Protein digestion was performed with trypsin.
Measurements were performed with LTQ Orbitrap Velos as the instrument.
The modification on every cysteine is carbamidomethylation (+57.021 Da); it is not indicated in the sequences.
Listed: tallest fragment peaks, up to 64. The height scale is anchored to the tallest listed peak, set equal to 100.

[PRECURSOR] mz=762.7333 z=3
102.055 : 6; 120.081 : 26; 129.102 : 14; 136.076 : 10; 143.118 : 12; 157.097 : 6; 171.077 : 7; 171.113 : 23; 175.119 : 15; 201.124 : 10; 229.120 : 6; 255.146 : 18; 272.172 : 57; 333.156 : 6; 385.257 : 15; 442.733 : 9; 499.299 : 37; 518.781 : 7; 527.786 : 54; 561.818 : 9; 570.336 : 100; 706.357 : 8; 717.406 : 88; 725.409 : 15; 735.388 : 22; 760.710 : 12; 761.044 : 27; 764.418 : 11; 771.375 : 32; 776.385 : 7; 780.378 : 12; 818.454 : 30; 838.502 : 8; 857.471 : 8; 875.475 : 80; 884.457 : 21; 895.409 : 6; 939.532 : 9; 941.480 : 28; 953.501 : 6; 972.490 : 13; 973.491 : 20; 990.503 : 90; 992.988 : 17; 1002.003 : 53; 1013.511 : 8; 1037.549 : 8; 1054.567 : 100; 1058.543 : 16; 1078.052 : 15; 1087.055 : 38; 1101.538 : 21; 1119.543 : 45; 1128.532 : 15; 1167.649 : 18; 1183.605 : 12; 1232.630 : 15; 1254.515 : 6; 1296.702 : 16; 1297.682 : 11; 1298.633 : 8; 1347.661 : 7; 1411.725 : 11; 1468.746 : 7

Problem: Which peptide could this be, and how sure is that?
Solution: LGLGNNRITDIEN(deam)GTFANIPR
Estimated confidence: almost certain
Alternative assignments: none

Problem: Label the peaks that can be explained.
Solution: 175.119 is y1; 272.172 is y2; 385.257 is y3; 499.299 is y4; 570.336 is y5; 717.406 is y6; 818.454 is y7; 875.475 is y8; 990.503 is y9; 1119.543 is y10; 1232.630 is y11; 1347.661 is y12; 973.491 is y17++; 1002.003 is y18++; 1058.543 is y19++; 1087.055 is y20++; 171.113 is b2; 725.409 is b7; 939.532 is b9; 1054.567 is b10; 527.786 is b10++; 1167.649 is b11; 1296.702 is b12; 1411.725 is b13; 706.357 is b13++; 1468.746 is b14; 255.146 is y2-NH3; 857.471 is y8-H2O; 972.490 is y9-H2O; 1101.538 is y10-H2O; 992.988 is y18-H2O++; 1078.052 is y20-H2O++; 518.781 is b10-H2O++; 143.118 is a2; 201.124 is int DI-CO; 229.120 is int DI; 333.156 is int FAN; 102.055 is Imm-E; 120.081 is Imm-F

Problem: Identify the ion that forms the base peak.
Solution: The ion observed at m/z 570.336 is y5. It represents the last 5 residues (ANIPR), charge 1+.

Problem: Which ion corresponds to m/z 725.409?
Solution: Ion: b7. m/z: 725.409. Corresponds to the first 7 residues (LGLGNNR), charge 1+.